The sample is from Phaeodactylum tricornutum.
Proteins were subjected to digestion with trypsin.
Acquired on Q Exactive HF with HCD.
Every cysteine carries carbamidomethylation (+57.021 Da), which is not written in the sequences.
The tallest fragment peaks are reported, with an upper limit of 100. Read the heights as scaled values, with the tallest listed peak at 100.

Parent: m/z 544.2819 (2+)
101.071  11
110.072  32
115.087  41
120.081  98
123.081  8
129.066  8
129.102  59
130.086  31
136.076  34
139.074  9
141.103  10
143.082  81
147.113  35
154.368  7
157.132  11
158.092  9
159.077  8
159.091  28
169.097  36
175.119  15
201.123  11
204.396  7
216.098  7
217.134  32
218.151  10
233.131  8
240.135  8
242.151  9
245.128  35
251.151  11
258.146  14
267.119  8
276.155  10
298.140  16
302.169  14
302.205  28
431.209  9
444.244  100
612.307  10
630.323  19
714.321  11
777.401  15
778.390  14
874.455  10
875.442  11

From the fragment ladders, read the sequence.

The precursor at m/z 544.2819 with charge 2+ has a neutral mass of 1086.549 Da.

y series, read from the C-terminus, starting from water plus a proton (19.018):
y1 147.113: +128.095 = K
y2 276.155: +129.042 = E
y4 444.244: +168.089 = maybe A + P; order not shown
y5 630.323: +186.079 = W
y6 777.401: +147.078 = F
y7 874.455: +97.054 = P
Subtracting the last y ion from MH+: 213.10 = maybe N + V; order not shown

Putting the steps together: [gap 213.10]PFW[gap 168.089]EK. This is not a full sequence.

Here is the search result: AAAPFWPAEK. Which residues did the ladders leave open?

Gap 213.10 -> AAA (213.111)
Gap 168.089 -> PA (168.090)
Peptide mass: 1086.550 Da (calculated).

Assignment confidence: 0.99
Identified fragments: 444.244 (y4), 120.081 (imm F), 143.082 (b2), 129.102 (y1-H2O), 115.087 (a2), 169.097 (internal AP), 245.128 (internal PF), 147.113 (y1), 217.134 (internal PF-CO), 130.086 (y1-NH3), 159.091 (imm W), 630.323 (y5), 298.140 (internal PAE), 777.401 (y6), 258.146 (y2-H2O), 141.103 (internal AP-CO), 612.307 (y5-H2O), 276.155 (y2), 874.455 (y7), 431.209 (internal PFW), 240.135 (internal AAP)